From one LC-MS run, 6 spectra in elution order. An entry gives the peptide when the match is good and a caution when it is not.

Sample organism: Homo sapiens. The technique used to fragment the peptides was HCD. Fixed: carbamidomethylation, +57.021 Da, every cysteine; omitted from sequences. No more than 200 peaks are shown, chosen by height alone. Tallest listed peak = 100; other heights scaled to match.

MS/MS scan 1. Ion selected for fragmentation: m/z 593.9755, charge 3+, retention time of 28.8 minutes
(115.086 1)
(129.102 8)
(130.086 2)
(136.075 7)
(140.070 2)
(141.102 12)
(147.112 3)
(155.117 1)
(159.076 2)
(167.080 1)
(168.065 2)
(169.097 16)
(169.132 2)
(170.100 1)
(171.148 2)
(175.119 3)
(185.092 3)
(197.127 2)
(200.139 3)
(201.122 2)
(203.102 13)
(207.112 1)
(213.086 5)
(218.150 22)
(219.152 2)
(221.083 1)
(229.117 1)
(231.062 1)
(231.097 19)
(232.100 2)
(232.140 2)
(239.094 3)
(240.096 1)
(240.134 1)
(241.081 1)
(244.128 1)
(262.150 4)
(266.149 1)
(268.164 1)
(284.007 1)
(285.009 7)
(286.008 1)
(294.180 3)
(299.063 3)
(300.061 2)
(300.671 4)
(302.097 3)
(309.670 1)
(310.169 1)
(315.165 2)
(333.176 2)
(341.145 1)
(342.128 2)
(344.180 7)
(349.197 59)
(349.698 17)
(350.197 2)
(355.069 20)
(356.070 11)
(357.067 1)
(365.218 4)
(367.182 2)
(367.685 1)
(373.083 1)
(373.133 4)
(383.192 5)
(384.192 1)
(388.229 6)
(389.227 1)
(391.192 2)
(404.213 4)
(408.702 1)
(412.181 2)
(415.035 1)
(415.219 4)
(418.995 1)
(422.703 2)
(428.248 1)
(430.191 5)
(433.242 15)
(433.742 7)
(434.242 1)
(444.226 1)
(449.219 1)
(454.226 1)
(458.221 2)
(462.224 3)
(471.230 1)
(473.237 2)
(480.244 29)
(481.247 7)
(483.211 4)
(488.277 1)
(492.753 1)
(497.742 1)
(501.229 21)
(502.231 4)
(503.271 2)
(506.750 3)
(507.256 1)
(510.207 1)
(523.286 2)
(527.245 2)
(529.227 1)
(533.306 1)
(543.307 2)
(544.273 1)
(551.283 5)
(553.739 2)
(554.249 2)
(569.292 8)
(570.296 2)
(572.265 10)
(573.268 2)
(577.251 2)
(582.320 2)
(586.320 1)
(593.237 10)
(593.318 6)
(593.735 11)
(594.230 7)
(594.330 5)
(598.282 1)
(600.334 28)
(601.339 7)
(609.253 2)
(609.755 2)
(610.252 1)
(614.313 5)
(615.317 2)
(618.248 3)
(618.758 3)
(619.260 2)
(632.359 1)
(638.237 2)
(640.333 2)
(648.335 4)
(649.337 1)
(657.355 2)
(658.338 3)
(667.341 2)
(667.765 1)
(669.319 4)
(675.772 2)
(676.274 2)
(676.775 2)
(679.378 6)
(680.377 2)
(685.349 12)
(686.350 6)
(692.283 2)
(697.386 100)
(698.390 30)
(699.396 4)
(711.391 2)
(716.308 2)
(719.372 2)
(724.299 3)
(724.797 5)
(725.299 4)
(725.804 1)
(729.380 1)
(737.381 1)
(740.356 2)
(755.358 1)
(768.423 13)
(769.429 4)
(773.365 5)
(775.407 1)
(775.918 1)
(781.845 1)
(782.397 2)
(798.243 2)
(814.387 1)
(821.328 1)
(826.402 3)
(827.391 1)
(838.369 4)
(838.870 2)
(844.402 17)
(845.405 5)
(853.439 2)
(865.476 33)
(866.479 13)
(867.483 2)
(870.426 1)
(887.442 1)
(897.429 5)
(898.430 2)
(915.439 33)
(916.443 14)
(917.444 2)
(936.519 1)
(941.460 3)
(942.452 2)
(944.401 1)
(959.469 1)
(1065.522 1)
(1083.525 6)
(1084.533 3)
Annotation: 697.386 y7 | 349.197 y7++ | 915.439 b9 | 865.476 y9 | 698.390 y7 M+1 | 480.244 int(PPVAD) | 600.334 y6 | 218.150 y2 | 231.097 b2 | 349.698 y7++ M+1 | 844.402 b8 | 169.097 int(AP) | 433.242 y9++ | 916.443 b9 M+1 | 768.423 y8 | 203.102 a2 | 866.479 y9 M+1 | 141.102 int(AP-CO) | 129.102 y1-H2O | 601.339 y6 M+1 | 481.247 int(PPVAD) M+1 | 344.180 b3 | 433.742 y9++ M+1 | 1083.525 b11 | 679.378 y7-H2O | 213.086 b2-H2O | 897.429 b9-H2O | 383.192 int(PVAD) | 845.405 b8 M+1 | 773.365 b7 | 430.191 int(AKDD) | 551.283 int(PPVADA) | 300.671 y6++ | 404.213 y4 | 415.219 b4 | 373.133 int(DDAA) | 699.396 y7 M+2 | 769.429 y8 M+1 | 365.218 int(APPV) | 200.139 y2-H2O | 147.112 y1 | 294.180 int(PPV) | 1084.533 b11 M+1 | 302.097 int(DDA) | 506.750 b10++ | 658.338 b6 | 350.197 y7++ M+2 | 917.444 b9 M+2 | 898.430 b9-H2O M+1 | 867.483 y9 M+2 | 640.333 b6-H2O | 422.703 b8++ | 201.122 y2-NH3 | 333.176 y3 | 458.221 b9++ | 582.320 y6-H2O | 315.165 y3-H2O | 197.127 int(PV) | 680.377 y7-H2O M+1 | 543.307 b5 | 219.152 y2 M+1 | 130.086 y1-NH3 | 232.100 b2 M+1 | 169.132 int(PV-CO) | 434.242 y9++ M+2 | 936.519 y10 | 268.164 int(PVA) | 244.128 int(KD) | 170.100 int(AP) M+1 | 887.442 a9 | 428.248 int(LAKD) | 497.742 b10-H2O++ | 1065.522 b11-H2O | 231.062 int(DD) | 266.149 int(PAP) | 240.134 int(AAP) | 755.358 b7-H2O | 775.407 y16++ | 384.192 int(PVAD) M+1 | 454.226 int(PVADA) | 533.306 int(PAPPVA) | 449.219 b9-H2O++ | 507.256 b10++ M+1
Proposed peptide: TELAKDDAAPAPPVADAK
Assignment confidence: 0.99
Competing matches: none found
Calculated monoisotopic mass: 1778.9050 Da
Cleavages seen: 15 of 17

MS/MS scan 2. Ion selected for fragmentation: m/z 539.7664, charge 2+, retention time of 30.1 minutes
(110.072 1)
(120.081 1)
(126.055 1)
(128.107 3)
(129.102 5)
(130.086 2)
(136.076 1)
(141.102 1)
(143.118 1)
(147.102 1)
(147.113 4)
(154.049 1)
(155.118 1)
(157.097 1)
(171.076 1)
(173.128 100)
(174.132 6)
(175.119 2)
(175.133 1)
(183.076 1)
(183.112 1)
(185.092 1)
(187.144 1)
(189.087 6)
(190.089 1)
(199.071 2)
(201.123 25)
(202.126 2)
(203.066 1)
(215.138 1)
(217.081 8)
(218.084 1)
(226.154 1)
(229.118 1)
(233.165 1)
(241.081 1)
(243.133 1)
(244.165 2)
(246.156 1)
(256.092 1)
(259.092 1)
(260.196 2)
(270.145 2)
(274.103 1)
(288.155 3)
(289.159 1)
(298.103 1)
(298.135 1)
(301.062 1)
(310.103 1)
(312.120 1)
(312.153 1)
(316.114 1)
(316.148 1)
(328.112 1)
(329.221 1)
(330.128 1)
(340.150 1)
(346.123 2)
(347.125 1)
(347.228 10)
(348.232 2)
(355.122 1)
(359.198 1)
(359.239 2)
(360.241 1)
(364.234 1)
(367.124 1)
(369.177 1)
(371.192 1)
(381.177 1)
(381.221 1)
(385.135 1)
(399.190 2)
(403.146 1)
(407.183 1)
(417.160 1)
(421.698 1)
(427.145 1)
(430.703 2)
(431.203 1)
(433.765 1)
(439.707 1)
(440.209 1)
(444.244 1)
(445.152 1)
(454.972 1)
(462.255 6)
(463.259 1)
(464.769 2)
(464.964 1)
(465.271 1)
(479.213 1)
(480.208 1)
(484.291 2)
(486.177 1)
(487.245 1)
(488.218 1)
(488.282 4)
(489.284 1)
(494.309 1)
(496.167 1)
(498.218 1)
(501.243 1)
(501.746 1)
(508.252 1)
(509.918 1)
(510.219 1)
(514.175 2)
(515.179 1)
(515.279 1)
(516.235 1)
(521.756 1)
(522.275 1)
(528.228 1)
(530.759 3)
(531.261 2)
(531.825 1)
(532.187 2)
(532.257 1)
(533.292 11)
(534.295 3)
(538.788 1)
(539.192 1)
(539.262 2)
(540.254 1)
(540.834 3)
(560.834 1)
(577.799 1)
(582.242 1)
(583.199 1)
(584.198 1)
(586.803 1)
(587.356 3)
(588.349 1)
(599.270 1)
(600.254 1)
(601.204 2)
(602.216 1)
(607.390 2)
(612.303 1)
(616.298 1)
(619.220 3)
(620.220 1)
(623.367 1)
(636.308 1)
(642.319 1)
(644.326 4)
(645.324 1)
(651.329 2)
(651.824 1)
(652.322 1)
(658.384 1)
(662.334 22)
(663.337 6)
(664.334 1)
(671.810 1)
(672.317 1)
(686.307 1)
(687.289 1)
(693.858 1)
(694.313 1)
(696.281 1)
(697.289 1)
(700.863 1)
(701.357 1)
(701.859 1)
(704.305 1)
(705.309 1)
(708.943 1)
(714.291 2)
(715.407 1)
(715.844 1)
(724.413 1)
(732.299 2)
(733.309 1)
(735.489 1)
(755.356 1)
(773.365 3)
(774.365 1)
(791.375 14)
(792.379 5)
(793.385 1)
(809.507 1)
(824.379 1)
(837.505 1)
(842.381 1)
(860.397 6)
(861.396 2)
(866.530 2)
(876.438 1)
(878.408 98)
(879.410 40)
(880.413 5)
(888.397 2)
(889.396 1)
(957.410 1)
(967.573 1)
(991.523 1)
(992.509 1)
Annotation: 173.128 a2 | 878.408 y8 | 879.410 y8 M+1 | 201.123 b2 | 662.334 y6 | 791.375 y7 | 533.292 y5 | 347.228 y3 | 217.081 int(SE) | 174.132 a2 M+1 | 189.087 int(SE-CO) | 663.337 y6 M+1 | 860.397 y8-H2O | 462.255 y4 | 792.379 y7 M+1 | 129.102 y1-H2O | 880.413 y8 M+2 | 147.113 y1 | 644.326 y6-H2O | 773.365 y7-H2O | 530.759 parent-H2O++ | 288.155 b3 | 534.295 y5 M+1 | 714.291 b7-H2O | 346.123 int(SEE) | 430.703 y8-H2O++ | 260.196 y2 | 531.261 parent-H2O++ M+1 | 861.396 y8-H2O M+1 | 130.086 y1-NH3 | 270.145 b3-H2O | 199.071 int(SE-H2O) | 348.232 y3 M+1 | 202.126 b2 M+1 | 399.190 b4-H2O | 732.299 b7 | 328.112 int(SEE-H2O) | 774.365 y7-H2O M+1 | 316.114 int(EAD) | 487.245 y9-H2O++ | 289.159 b3 M+1 | 417.160 int(SEEA) | 645.324 y6-H2O M+1 | 403.146 int(EADS) | 528.228 b5-H2O | 274.103 int(ADS) | 259.092 int(EE) | 431.203 y8-H2O++ M+1 | 298.103 int(EAD-H2O) | 203.066 int(DS) | 241.081 int(EE-H2O) | 463.259 y4 M+1 | 599.270 b6-H2O | 439.707 y8++ | 444.244 y4-H2O | 183.112 b2-H2O | 218.084 int(SE) M+1 | 316.148 int(DSL) | 256.092 int(ADS-H2O) | 704.305 a7 | 330.128 int(EEA) | 312.120 int(EEA-H2O) | 347.125 int(SEE) M+1 | 793.385 y7 M+2 | 445.152 int(EEAD) | 515.279 y5-H2O | 329.221 y3-H2O | 440.209 y8++ M+1 | 190.089 int(SE-CO) M+1 | 705.309 a7 M+1 | 733.309 b7 M+1
Proposed peptide: SLSEEADSLK
Assignment confidence: 0.99
Competing matches: none found
Calculated monoisotopic mass: 1077.5190 Da
Cleavages seen: 8 of 9

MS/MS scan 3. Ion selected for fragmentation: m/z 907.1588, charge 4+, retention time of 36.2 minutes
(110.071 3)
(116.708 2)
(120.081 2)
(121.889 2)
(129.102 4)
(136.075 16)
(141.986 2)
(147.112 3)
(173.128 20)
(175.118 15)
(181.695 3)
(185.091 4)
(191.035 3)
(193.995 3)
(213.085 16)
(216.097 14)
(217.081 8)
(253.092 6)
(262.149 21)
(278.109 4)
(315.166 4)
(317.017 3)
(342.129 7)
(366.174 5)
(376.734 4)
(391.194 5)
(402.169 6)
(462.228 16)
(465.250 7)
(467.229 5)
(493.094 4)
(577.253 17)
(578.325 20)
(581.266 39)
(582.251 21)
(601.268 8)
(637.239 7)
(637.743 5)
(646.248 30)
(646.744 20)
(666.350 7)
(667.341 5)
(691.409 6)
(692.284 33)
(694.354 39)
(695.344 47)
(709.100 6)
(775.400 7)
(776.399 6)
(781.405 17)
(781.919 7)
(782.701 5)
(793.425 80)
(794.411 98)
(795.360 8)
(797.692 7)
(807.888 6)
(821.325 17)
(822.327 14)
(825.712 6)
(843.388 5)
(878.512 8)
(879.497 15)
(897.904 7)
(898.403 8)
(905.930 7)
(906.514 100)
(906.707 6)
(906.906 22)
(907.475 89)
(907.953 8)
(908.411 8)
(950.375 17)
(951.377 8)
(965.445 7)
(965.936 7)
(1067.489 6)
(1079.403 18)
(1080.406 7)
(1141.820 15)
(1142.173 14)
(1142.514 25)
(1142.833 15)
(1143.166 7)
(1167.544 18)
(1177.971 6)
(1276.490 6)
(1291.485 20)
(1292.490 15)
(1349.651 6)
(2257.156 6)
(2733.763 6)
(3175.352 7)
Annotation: 692.284 y6 | 646.248 y11++ | 262.149 y2 | 1291.485 y11 | 646.744 y11++ M+1 | 1079.403 y9 | 577.253 y5 | 821.325 y7 | 950.375 y8 | 462.228 y4 | 136.075 imm Y | 1292.490 y11 M+1 | 175.118 y1 | 822.327 y7 M+1 | 951.377 y8 M+1 | 342.129 int(PDE) | 637.239 y11-H2O++ | 1080.406 y9 M+1 | 391.194 y3 | 637.743 y11-H2O++ M+1 | 120.081 imm F
Proposed peptide: [+43.0058]-NAPVINRFTRRASVCAEAYN[+0.9840]PDEEEDDAESR
Assignment confidence: 0.35
Competing matches: [+43.0058]-NAPVIN[+0.9840]RFTRRASVCAEAYNPDEEEDDAESR (confidence 0.30); [+43.0058]-N[+0.9840]APVINRFTRRASVCAEAYNPDEEEDDAESR (confidence 0.20)
These differ only in where the modification sits.

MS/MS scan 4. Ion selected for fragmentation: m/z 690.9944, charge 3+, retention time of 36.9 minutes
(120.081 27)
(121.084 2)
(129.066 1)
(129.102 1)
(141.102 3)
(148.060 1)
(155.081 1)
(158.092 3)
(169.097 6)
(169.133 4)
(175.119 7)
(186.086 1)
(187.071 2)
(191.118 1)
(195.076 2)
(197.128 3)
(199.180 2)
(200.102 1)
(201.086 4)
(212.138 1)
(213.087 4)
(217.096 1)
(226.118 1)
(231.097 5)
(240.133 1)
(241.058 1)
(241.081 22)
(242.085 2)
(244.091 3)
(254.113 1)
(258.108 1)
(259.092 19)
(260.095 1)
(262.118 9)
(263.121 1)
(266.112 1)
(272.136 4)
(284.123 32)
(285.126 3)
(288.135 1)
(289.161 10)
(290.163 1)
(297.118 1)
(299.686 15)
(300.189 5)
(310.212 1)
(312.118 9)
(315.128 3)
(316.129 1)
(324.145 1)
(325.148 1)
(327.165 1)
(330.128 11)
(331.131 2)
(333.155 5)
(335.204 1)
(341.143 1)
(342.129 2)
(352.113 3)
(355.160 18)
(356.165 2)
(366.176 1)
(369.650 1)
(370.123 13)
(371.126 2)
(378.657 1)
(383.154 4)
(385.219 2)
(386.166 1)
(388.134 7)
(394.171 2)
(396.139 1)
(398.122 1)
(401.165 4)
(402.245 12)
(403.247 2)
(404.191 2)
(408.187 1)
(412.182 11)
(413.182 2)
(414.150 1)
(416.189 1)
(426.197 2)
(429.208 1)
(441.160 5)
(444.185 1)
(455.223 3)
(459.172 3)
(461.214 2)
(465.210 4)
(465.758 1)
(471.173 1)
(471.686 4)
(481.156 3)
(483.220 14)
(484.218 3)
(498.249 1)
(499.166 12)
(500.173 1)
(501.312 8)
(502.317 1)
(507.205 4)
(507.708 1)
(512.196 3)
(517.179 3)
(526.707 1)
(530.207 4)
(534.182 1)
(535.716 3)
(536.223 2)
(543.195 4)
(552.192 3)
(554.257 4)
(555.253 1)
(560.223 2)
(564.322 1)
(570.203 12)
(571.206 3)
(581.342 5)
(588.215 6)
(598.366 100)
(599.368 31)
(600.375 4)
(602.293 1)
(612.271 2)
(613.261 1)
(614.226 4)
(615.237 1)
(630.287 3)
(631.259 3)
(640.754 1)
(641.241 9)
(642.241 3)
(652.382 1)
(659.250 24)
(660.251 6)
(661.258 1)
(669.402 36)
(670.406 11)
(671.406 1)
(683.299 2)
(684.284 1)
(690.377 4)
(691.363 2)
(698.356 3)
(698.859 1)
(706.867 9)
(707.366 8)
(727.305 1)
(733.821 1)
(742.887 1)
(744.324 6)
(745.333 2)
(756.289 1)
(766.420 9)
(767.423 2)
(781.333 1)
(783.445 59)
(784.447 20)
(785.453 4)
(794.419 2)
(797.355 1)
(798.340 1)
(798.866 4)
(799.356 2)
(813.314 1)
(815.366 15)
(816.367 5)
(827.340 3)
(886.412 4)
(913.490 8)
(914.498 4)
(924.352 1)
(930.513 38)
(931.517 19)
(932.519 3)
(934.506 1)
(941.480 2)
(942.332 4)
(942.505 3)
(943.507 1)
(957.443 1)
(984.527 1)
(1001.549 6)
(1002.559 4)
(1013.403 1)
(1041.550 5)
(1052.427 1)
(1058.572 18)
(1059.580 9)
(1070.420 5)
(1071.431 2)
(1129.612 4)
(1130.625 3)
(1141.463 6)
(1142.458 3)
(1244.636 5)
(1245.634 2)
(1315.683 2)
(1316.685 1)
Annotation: 598.366 y5 | 783.445 y7 | 930.513 y8 | 669.402 y6 | 284.123 int(PAD) | 599.368 y5 M+1 | 120.081 imm F | 659.250 b6 | 241.081 b2-H2O | 784.447 y7 M+1 | 931.517 y8 M+1 | 259.092 b2 | 1058.572 y10 | 355.160 int(APAD) | 299.686 y5++ | 483.220 int(PADAGA) | 370.123 b3-H2O | 499.166 b4-H2O | 570.203 b5-H2O | 402.245 y3 | 330.128 int(EEA) | 670.406 y6 M+1 | 412.182 int(PADAG) | 289.161 y2 | 262.118 int(FN) | 641.241 b6-H2O | 706.867 y14++ | 1059.580 y10 M+1 | 766.420 y7-NH3 | 312.118 int(EEA-H2O) | 913.490 y8-NH3 | 501.312 y4 | 707.366 y14++ M+1 | 175.119 y1 | 388.134 b3 | 660.251 b6 M+1 | 1001.549 y9 | 588.215 b5 | 1141.463 b12 | 169.097 int(AP) | 581.342 y5-NH3 | 231.097 a2 | 333.155 int(AFN) | 300.189 y5++ M+1 | 1244.636 y12 | 1070.420 b11 | 1041.550 y10-NH3 | 1129.612 y11 | 201.086 int(EA) | 1002.559 y9 M+1 | 169.133 int(PV-CO) | 401.165 int(EEAA) | 785.453 y7 M+2 | 272.136 y2-NH3 | 600.375 y5 M+2 | 914.498 y8-NH3 M+1 | 197.128 int(PV) | 571.206 b5-H2O M+1 | 285.126 int(PAD) M+1 | 631.259 a6 | 315.128 int(ADAG) | 1142.458 b12 M+1 | 244.091 int(DAG) | 158.092 y1-NH3 | 698.356 y14-NH3++ | 141.102 int(AP-CO) | 642.241 b6-H2O M+1 | 517.179 b4 | 827.340 b8 | 459.172 int(EEEA) | 932.519 y8 M+2 | 1245.634 y12 M+1 | 121.084 imm F M+1 | 187.071 int(AD) | 767.423 y7-NH3 M+1 | 413.182 int(PADAG) M+1 | 1071.431 b11 M+1 | 403.247 y3 M+1 | 1315.683 y13 | 371.126 b3-H2O M+1 | 385.219 y3-NH3 | 242.085 b2-H2O M+1 | 404.191 int(AFNA) | 331.131 int(EEA) M+1 | 560.223 a5 | 356.165 int(APAD) M+1 | 698.859 y14-NH3++ M+1 | 671.406 y6 M+2 | 924.352 b9-H2O | 500.173 b4-H2O M+1 | 984.527 y9-NH3 | 260.095 b2 M+1 | 129.066 int(AG) | 502.317 y4 M+1 | 240.133 int(AAP) | 652.382 y6-NH3 | 1316.685 y13 M+1 | 200.102 int(AGA) | 465.758 y8++ | 258.108 int(ADA) | 263.121 int(FN) M+1 | 1013.403 b10 | 290.163 y2 M+1 | 310.212 int(PVI) | 661.258 b6 M+2 | 335.204 y6++ | 186.086 int(NA) | 316.129 int(ADAG) M+1
Proposed peptide: EEEEAAPADAGAFNAPVINR
Assignment confidence: 0.99
Competing matches: none found
Calculated monoisotopic mass: 2069.9654 Da
Cleavages seen: 18 of 19

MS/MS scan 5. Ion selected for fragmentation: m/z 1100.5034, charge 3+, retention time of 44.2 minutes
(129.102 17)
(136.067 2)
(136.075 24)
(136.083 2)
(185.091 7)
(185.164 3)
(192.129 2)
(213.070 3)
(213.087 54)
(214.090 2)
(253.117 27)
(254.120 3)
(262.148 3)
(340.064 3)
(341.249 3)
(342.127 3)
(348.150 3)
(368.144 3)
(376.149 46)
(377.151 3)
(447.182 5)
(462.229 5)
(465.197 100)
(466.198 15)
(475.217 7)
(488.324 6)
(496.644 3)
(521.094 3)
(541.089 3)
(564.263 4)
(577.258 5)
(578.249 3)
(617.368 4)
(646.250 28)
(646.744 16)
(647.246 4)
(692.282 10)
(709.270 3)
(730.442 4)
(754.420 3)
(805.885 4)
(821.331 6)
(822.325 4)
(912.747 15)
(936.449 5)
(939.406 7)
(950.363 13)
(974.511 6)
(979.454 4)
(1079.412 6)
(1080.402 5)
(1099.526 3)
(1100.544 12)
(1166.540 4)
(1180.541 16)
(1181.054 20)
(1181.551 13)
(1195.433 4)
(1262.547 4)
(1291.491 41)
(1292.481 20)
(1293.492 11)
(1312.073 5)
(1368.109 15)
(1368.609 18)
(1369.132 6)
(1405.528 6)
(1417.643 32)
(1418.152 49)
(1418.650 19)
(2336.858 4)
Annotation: 1291.491 y11 | 646.250 y11++ | 136.075 imm Y | 950.363 y8 | 692.282 y6 | 821.331 y7 | 1079.412 y9 | 1405.528 y12 | 577.258 y5 | 462.229 y4 | 342.127 int(PDE) | 262.148 y2 | 185.164 a2
Proposed peptide: VINRFTRRASVCAEAYNPDEEEDDAESR
Assignment confidence: 0.90
Competing matches: none found
Calculated monoisotopic mass: 3298.4909 Da
Cleavages seen: 9 of 27

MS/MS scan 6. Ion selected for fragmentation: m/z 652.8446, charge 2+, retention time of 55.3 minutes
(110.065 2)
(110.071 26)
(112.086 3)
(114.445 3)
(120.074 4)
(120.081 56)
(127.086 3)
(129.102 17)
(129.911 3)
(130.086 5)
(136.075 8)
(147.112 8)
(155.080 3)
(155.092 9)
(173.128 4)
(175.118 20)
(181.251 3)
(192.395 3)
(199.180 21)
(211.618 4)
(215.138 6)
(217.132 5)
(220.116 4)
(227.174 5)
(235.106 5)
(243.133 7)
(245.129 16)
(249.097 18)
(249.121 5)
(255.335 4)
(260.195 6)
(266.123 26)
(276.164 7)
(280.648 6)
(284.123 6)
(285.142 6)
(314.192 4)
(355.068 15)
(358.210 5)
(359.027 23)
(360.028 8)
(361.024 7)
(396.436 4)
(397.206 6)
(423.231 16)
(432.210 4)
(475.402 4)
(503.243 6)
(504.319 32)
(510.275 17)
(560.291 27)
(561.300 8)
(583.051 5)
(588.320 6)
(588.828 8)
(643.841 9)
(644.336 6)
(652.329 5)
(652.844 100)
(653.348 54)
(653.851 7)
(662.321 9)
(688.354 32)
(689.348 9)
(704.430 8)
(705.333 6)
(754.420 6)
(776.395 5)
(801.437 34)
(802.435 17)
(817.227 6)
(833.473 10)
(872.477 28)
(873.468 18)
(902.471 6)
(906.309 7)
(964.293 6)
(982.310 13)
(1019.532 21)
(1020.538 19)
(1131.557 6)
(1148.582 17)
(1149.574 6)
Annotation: 652.844 parent++ | 120.081 imm F | 653.348 parent++ M+1 | 801.437 y6 | 688.354 y5 | 872.477 y7 | 560.291 y4 | 110.071 imm H | 266.123 int(QH) | 1019.532 y8 | 175.118 y1 | 1020.538 y8 M+1 | 1148.582 y9 | 510.275 y8++ | 802.435 y6 M+1 | 129.102 a1 | 423.231 y3 | 643.841 parent-H2O++ | 561.300 y4 M+1 | 653.851 parent++ M+2 | 276.164 y2 | 1131.557 y9-NH3 | 249.121 int(FT) | 112.086 imm R-NH3
Proposed peptide: [+43.0058]-LEFALQHFTR
Assignment confidence: 0.90
Competing matches: none found
Calculated monoisotopic mass: 1303.6673 Da
Cleavages seen: 9 of 9